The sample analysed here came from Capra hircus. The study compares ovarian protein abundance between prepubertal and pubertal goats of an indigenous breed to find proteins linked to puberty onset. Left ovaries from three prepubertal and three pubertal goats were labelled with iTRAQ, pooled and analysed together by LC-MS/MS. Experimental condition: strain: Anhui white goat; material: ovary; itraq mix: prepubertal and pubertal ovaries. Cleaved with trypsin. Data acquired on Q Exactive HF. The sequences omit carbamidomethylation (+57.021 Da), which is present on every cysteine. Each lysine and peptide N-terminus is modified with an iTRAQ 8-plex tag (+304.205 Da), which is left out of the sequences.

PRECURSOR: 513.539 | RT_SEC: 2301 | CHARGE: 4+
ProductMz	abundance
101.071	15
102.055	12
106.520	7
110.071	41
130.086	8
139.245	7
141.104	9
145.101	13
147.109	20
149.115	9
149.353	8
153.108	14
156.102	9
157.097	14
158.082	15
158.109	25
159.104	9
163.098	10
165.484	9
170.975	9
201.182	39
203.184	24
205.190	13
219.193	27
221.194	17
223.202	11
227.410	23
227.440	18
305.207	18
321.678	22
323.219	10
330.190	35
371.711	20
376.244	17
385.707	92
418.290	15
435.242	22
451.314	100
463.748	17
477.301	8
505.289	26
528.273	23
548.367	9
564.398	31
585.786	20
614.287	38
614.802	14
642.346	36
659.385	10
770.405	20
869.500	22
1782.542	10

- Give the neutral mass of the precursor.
  2050.127 Da, where the mass equals 4 times (m/z − 1.00728).

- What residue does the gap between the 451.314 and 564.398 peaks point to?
  The two peaks differ by 113.084; this matches leucine or isoleucine (L/I), residue mass 113.084.

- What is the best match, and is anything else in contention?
  AEHQVGEDGFLLK (0.99)

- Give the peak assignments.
  y1 at 451.314; b4 2+ at 385.707; imm. H at 110.071; b9 2+ at 614.287; b3 at 642.346; y2 at 564.398; b2 at 505.289; b7 2+ at 528.273; b5 2+ at 435.242; b3 2+ at 321.678; b8 2+ at 585.786; b4 at 770.405; b6 2+ at 463.748; b1 at 376.244; imm. Q at 101.071; int VG at 157.097; imm. E at 102.055; a2 at 477.301

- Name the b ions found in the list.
  b1, b2, b3, b4, b5, b6, b7, b8 and b9.

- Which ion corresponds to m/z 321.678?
  The ion at m/z 321.678 is b3 2+, corresponding to the first 3 residues (AEH), charge 2+.

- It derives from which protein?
  Signal transducer and activator of transcription (STAT5A, A0A452FMM9), residues 72 to 84; it is shared, with other genes numbering 3.